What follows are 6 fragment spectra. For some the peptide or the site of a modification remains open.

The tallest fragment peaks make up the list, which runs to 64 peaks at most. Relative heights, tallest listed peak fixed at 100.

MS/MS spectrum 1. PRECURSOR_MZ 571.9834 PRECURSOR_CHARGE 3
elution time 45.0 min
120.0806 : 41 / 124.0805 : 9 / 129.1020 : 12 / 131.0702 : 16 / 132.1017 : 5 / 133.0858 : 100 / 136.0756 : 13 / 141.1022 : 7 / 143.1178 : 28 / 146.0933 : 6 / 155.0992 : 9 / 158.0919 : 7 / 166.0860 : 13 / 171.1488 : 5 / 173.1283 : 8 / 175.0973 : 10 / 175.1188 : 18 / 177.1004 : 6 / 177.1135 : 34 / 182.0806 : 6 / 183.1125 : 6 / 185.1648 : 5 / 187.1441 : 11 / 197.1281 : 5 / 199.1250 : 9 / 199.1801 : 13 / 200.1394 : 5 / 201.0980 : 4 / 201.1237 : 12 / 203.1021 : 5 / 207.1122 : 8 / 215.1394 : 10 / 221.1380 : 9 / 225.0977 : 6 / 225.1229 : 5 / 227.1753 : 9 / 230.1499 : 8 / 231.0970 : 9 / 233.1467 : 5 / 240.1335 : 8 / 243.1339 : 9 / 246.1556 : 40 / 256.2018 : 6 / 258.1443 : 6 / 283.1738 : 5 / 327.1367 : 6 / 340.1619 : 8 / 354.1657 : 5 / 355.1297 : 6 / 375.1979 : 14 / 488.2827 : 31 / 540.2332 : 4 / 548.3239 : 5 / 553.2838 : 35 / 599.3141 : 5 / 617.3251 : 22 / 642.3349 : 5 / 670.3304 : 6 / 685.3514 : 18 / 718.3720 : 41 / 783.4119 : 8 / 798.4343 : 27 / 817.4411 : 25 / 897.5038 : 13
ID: KQE(cam)LELVVTELEAR
ID confidence: very low, 25%
Lower-ranked matches: KQELE(cam)LVVTELEAR - very low, 25%
Fragment ions for the leading candidate:
* 120.08 = b2-H2O++
* 158.09 = y1-NH3+
* 175.12 = y1+
* 240.13 = b2-NH3+
* 246.16 = y2+
* 375.20 = y3+
* 488.28 = y4+
* 599.31 = y5-H2O+
* 617.33 = y5+
* 685.35 = b5+
* 718.37 = y6+
* 798.43 = b6+
* 817.44 = y7+
* 897.50 = b7+

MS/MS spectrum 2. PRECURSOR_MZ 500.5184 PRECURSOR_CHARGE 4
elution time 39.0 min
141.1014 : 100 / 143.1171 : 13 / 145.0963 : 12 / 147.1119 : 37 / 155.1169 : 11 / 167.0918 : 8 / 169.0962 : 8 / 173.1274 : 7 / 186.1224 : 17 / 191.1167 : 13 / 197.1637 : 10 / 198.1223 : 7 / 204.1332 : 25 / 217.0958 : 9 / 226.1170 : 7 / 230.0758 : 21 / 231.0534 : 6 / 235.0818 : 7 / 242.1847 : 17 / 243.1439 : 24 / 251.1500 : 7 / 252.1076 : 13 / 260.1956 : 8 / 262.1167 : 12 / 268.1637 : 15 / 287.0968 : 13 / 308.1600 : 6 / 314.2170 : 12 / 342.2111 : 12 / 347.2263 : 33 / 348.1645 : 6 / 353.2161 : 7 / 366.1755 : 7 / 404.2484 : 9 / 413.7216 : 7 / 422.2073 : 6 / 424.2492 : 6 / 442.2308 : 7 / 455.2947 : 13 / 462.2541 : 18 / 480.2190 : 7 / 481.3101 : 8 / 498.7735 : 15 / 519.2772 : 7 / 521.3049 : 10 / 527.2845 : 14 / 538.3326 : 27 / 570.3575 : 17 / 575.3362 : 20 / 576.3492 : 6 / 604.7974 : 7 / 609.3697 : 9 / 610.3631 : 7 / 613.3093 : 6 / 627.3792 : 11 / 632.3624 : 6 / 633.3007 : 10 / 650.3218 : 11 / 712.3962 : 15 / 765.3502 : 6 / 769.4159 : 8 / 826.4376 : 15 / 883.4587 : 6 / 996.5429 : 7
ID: K(glut)VITAFNDGLNHLDSLK
ID confidence: fairly high, 85%
Fragment ions:
* 147.11 = y1+
* 242.18 = y2-H2O+
* 260.20 = y2+
* 287.10 = internal NDG
* 347.23 = y3+
* 366.18 = internal HLD
* 413.72 = y7++
* 462.25 = y4+
* 480.22 = internal NHLD
* 498.77 = y9++
* 575.34 = y5+
* 604.80 = y11-NH3++
* 613.31 = y11++
* 712.40 = y6+
* 826.44 = y7+
* 996.54 = y9+

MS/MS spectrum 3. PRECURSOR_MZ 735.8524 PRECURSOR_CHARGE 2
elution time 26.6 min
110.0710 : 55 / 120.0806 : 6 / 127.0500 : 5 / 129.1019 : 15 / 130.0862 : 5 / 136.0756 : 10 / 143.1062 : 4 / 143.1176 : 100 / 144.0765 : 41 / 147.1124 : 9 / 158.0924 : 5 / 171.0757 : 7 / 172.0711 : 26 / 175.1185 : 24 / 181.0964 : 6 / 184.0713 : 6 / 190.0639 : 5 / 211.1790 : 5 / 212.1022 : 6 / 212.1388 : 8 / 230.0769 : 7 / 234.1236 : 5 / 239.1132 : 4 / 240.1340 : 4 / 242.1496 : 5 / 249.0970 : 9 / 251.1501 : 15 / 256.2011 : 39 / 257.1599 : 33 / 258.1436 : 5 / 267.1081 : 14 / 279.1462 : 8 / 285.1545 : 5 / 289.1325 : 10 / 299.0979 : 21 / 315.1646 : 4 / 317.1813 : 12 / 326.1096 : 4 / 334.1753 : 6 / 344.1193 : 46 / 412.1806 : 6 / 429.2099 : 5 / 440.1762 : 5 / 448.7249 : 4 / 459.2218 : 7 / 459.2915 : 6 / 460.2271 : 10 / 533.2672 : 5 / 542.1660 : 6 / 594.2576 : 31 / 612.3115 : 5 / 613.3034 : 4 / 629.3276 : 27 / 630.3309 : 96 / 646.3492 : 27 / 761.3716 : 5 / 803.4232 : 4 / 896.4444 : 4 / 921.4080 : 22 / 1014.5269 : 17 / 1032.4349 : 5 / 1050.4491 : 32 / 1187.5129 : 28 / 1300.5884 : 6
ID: (cam)-ILHEC(cam)DLQTER
ID confidence: medium, 80%
Fragment ions:
* 110.07 = imm(H)
* 143.12 = a1+
* 158.09 = y1-NH3+
* 175.12 = y1+
* 239.11 = internal HE-CO
* 242.15 = internal LQ
* 249.10 = internal HE-H2O
* 251.15 = internal LH
* 256.20 = a2+
* 267.11 = internal HE
* 315.16 = y5-NH3++
* 533.27 = y4+
* 542.17 = internal HEC(cam)D
* 594.26 = y9++
* 629.33 = y5-NH3+
* 646.35 = y5+
* 761.37 = y6+
* 921.41 = y7+
* 1032.43 = y8-H2O+
* 1050.45 = y8+
* 1187.51 = y9+
* 1300.59 = y10+

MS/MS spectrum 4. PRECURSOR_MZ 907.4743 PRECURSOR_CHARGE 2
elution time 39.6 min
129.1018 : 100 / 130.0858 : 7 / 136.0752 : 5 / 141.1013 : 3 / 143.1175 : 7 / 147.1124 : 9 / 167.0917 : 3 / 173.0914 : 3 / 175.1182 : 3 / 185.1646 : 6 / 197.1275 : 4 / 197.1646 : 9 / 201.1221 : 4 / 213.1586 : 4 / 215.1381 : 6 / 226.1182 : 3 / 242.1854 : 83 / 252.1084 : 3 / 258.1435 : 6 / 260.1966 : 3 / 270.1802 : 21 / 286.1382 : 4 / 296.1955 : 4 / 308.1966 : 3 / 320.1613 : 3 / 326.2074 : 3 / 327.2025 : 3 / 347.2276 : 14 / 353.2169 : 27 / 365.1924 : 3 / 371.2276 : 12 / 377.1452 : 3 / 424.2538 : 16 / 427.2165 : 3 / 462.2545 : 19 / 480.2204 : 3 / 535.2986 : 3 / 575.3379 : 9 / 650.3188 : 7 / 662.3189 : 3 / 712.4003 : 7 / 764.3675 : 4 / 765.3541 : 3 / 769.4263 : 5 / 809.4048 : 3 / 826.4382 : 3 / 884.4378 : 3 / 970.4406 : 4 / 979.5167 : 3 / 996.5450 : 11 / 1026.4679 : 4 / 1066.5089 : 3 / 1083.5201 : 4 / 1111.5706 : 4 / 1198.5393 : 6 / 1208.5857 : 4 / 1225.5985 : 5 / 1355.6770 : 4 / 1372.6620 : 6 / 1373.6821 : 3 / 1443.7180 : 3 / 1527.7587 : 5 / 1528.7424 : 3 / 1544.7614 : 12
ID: (cam)-VITAFNDGLNHLDSLK
ID confidence: medium, 70%
Fragment ions:
* 129.10 = a1+
* 130.09 = y1-NH3+
* 147.11 = y1+
* 173.09 = internal TA
* 197.13 = internal IT-H2O
* 201.12 = internal SL
* 215.14 = internal IT
* 242.19 = a2+
* 252.11 = internal NH
* 260.20 = y2+
* 270.18 = b2+
* 286.14 = internal DGL
* 320.16 = internal TAF
* 347.23 = y3+
* 353.22 = b3-H2O+
* 365.19 = internal LNH
* 371.23 = b3+
* 377.15 = internal FND
* 424.25 = b4-H2O+
* 462.25 = y4+
* 480.22 = internal NHLD
* 575.34 = y5+
* 712.40 = y6+
* 764.37 = y14-NH3++
* 809.40 = y7-NH3+
* 826.44 = y7+
* 979.52 = y9-NH3+
* 996.55 = y9+
* 1111.57 = y10+
* 1208.59 = y11-NH3+
* 1443.72 = y13+
* 1544.76 = y14+

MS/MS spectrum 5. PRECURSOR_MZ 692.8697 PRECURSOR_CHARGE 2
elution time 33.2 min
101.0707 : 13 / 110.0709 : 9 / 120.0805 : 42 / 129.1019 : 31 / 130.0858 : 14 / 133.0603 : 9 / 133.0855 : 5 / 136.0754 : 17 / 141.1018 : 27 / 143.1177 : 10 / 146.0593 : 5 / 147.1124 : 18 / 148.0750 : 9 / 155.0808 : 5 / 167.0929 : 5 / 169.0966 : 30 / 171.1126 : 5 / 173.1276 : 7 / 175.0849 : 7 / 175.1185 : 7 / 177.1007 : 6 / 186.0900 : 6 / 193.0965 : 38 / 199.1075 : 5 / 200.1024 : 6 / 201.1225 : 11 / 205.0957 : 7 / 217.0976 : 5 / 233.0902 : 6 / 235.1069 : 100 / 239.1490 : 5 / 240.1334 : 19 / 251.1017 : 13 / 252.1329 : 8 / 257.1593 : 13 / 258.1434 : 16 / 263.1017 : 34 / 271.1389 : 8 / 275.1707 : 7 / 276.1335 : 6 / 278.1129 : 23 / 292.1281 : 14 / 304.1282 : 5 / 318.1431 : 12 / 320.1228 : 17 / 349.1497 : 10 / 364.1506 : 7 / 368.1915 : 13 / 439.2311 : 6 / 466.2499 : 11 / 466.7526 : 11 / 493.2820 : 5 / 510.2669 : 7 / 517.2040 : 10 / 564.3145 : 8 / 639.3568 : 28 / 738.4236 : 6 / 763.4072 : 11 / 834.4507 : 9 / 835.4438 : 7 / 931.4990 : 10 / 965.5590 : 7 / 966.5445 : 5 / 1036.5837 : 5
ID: (cam)-YGAAGGLVPGGPGVR
ID confidence: very low, 35%
Fragment ions:
* 136.08 = imm(Y)
* 175.12 = y1+
* 193.10 = a1+
* 257.16 = y2-NH3+
* 278.11 = b2+
* 349.15 = b3+
* 639.36 = y7+
* 738.42 = y8+
* 965.56 = y11+
* 1036.58 = y12+

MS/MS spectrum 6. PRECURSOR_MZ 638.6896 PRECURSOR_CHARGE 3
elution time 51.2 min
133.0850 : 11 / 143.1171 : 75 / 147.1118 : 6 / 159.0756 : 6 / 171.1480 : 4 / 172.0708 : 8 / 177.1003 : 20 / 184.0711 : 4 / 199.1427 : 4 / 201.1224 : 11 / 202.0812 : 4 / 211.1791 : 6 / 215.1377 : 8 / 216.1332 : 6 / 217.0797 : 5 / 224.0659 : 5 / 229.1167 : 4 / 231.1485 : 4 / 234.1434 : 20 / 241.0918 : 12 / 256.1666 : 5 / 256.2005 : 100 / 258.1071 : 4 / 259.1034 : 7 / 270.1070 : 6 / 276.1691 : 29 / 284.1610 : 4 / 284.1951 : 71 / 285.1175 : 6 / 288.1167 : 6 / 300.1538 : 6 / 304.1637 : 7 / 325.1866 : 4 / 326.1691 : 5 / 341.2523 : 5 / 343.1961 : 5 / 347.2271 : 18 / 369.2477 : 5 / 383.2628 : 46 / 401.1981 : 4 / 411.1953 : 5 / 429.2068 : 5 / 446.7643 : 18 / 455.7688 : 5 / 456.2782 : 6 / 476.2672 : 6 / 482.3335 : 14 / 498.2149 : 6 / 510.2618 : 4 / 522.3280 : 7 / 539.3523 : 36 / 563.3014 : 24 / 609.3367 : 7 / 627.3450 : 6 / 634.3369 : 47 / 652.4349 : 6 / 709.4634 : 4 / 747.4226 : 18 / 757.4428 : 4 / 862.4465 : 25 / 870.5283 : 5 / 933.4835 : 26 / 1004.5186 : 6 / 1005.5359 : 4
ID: (cam)-ILVVGIGNSAADIASELSK
ID confidence: medium, 75%
Fragment ions:
* 143.12 = a1+
* 147.11 = y1+
* 159.08 = internal SA
* 171.15 = internal VV-CO
* 172.07 = internal GN
* 184.07 = internal NS-H2O
* 199.14 = internal VV
* 201.12 = internal LS
* 202.08 = internal NS
* 216.13 = y2-H2O+
* 217.08 = internal SE
* 229.12 = internal DI
* 234.14 = y2+
* 241.09 = internal GNS-H2O
* 256.20 = a2+
* 258.11 = internal AAD
* 259.10 = internal GNS
* 270.11 = internal ASE-H2O
* 284.20 = b2+
* 288.12 = internal ASE
* 300.15 = internal ADI
* 347.23 = y3+
* 369.25 = internal LVVG
* 383.26 = b3+
* 401.20 = internal IASE
* 476.27 = y4+
* 482.33 = b4+
* 539.35 = b5+
* 563.30 = y5+
* 634.34 = y6+
* 652.43 = b6+
* 709.46 = b7+
* 747.42 = y7+
* 862.45 = y8+
* 933.48 = y9+
* 1004.52 = y10+

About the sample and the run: Protein cleavage by trypsin. The spectra were recorded with HCD fragmentation.